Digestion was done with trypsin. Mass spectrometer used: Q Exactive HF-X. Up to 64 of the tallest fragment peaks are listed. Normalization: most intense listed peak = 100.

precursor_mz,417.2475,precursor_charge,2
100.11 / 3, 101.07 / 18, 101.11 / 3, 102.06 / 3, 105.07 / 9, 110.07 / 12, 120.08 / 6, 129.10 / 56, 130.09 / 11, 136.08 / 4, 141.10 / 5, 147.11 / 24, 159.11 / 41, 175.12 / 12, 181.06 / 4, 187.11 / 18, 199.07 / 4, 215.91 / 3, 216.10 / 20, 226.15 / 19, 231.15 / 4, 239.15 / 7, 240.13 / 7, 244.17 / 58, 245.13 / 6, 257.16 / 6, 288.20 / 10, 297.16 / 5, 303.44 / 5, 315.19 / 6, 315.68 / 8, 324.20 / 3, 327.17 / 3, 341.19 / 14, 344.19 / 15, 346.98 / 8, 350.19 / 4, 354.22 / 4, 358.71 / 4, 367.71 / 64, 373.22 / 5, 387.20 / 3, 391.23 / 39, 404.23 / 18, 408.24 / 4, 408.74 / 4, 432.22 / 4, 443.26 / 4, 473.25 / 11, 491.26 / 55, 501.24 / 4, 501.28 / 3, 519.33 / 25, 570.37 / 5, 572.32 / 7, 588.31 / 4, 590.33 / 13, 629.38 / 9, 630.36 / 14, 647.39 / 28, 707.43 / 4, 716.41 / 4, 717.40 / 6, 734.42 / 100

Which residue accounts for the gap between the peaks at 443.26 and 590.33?
The interval measures 147.07 and matches phenylalanine (F), residue mass 147.07.

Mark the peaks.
{"147.11": "y(1)+", "244.17": "y(2)+", "391.23": "y(3)+", "519.33": "y(4)+", "647.39": "y(5)+", "324.20": "y(5)++", "734.42": "y(6)+", "367.71": "y(6)++", "187.11": "b(2)+", "443.26": "b(4)+", "590.33": "b(5)+", "344.19": "b(6)++", "129.10": "y(1)-H2O+", "130.09": "y(1)-NH3+", "226.15": "y(2)-H2O+", "373.22": "y(3)-H2O+", "630.36": "y(5)-NH3+", "315.68": "y(5)-NH3++", "716.41": "y(6)-H2O+", "717.40": "y(6)-NH3+", "358.71": "y(6)-H2O++", "297.16": "b(3)-H2O+", "572.32": "b(5)-H2O+", "159.11": "a(2)+", "408.24": "prec-H2O++", "408.74": "prec-NH3++", "216.10": "internal SQ", "245.13": "internal FP", "257.16": "internal QK", "404.23": "internal QKF", "491.26": "internal SQKF", "501.28": "internal QKFP", "101.07": "imm(Q)", "101.11": "imm(K)", "120.08": "imm(F)"}

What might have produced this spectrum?
- VSQKFPK: confident, 99%

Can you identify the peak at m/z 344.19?
For m/z 344.19, the assignment is b(6)++: the first 6 residues (VSQKFP), charge 2+.

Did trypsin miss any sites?
missed=1; after K4.

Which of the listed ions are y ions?
y1, y2, y3, y4, y5 and y6.